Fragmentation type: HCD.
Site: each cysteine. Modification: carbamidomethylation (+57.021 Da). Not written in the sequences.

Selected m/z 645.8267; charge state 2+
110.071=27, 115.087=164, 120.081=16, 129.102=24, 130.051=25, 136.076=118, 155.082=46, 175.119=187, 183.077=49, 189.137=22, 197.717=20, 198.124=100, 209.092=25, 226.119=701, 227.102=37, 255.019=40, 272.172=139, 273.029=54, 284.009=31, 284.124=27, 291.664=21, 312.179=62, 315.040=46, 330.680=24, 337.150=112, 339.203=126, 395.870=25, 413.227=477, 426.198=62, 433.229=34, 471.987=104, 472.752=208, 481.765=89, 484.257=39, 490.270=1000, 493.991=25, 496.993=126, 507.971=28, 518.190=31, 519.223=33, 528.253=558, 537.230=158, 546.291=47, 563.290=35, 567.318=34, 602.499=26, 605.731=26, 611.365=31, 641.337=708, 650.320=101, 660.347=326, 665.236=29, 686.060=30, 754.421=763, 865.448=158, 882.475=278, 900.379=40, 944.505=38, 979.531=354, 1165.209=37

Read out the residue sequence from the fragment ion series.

The precursor at m/z 645.8267, charge 2+, has a neutral mass of 1289.639 Da.

y ions in order from the C-terminus, measured from water plus a proton (19.018):
y1 175.119: +156.101 = R
y2 312.179: +137.060 = H
y3 413.227: +101.048 = T
y4 528.253: +115.026 = D
y5 641.337: +113.084 = L/I
y6 754.421: +113.084 = L/I
y7 882.475: +128.054 = Q
y8 979.531: +97.056 = P
The whole peptide (MH+) lies 311.12 above the last y ion, matching a gap that this step does not resolve

b series, N-terminal end first, starting from the mass of a proton (1.007):
b? 183.077: +182.070 = a gap that this step does not resolve
b? 537.230: +354.153 = a gap that this step does not resolve
b? 650.320: +113.090 = L/I

Given the precursor mass, the b ion at 183.077 and the y ion at 979.531 break bonds that are 129.05 apart: E

Combined: {182.070}EPQLLDTHR. These steps give only the mass of each gap. Read L as L or I.

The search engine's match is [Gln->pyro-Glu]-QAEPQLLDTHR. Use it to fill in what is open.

[Gln->pyro-Glu]-QA accounts for the 182.070 gap (calc. 182.069).
Total: 1289.636 Da calculated, 1289.639 Da from the precursor.

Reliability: 99%
Fragment assignments: y8++ = 490.270 | y6 = 754.421 | y5 = 641.337 | int(PQ) = 226.119 | y4 = 528.253 | y3 = 413.227 | y8 = 979.531 | y7 = 882.475 | y1 = 175.119 | y7-NH3 = 865.448 | b5 = 537.230 | int(PQL) = 339.203 | b6 = 650.320 | int(PQ-CO) = 198.124 | y2 = 312.179 | int(AEPQ) = 426.198 | b2 = 183.077 | a2 = 155.082 | int(EP) = 227.102 | int(PQLLD) = 567.318 | y7-NH3++ = 433.229 | b5-H2O = 519.223 | a3 = 284.124 | imm H = 110.071 | int(EP-H2O) = 209.092